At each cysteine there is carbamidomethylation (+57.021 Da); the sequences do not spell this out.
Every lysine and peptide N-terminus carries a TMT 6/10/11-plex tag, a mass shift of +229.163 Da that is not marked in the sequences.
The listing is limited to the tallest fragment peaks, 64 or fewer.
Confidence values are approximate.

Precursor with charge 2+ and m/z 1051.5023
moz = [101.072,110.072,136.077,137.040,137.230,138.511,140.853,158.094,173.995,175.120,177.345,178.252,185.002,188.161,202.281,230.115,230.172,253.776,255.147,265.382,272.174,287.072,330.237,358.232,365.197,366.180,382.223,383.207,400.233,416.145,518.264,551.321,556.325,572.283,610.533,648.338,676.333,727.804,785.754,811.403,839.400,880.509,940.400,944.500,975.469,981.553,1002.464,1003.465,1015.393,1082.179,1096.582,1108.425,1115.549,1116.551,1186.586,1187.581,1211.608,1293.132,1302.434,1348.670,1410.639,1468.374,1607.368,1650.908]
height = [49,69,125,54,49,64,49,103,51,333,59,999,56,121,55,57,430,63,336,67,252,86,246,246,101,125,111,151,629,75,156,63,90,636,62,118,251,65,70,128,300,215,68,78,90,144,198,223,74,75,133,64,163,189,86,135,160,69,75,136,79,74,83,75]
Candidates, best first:
- QCGTYYLATQDGDQPR (confidence 0.99)
Mods: only the fixed ones; Explained intensity: 57%; Backbone bonds with an ion: 11 of 15; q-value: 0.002; Protein: Pyridoxamine 5'-phosphate oxidase-related FMN-binding (Dhaf_2119, B8FS17); Protein's organism: Desulfitobacterium hafniense; Neutral mass: 2100.990 Da; Residues whose order the peaks leave open: G3-T4, T9-D11, G12-D13
Assigned peaks: Imm-Q 101.072; Imm-Y 136.077; y1-NH3 158.094; y1 175.120; int. TQ 230.115; cleaved tag 230.172; y2-NH3 255.147; y2 272.174; a1 330.237; b1 358.232; y3-H2O 382.223; y3-NH3 383.207; y3 400.233; int. QDGD 416.145; b2 518.264; y5 572.283; a4 648.338; b4 676.333; a5 811.403; b5 839.400; b6 1002.464; b6 iso1 1003.465; b7 1115.549; b7 iso1 1116.551; b8 1186.586

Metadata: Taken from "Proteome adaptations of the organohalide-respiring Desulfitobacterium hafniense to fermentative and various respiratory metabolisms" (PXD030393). The sample under study is from Desulfitobacterium hafniense DCB-2. Experimental condition: strain: DCB-2; material: cells; extract: OFF-Gel peptide fraction; fraction: 01. enzyme=trypsin. Data were collected with HCD fragmentation on Orbitrap Fusion Lumos.